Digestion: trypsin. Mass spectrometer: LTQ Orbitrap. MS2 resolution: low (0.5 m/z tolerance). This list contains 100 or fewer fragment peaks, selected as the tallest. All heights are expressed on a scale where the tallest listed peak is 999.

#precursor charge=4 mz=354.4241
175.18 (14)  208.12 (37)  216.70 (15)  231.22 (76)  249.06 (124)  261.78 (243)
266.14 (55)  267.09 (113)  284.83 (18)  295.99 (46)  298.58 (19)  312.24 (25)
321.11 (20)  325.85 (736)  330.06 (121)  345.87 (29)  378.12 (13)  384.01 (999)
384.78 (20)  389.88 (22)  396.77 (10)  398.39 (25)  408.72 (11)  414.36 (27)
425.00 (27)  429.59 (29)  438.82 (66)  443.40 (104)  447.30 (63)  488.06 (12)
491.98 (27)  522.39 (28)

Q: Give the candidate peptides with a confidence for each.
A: KHPS[Phospho]PEHPLHR (0.99)

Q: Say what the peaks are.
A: {"384.01": "y9 3+", "261.78": "y4 2+", "249.06": "b2-NH3", "443.40": "y7 2+", "266.14": "b2", "522.39": "y4", "398.39": "b7-H3PO4 2+", "312.24": "y2"}

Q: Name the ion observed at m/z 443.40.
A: m/z 443.40 represents y7 2+, namely the last 7 residues (PEHPLHR), charge 2+.

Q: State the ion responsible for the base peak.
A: Ion y9 3+ is the peak at m/z 384.01: the last 9 residues (PSPEHPLHR), charge 3+.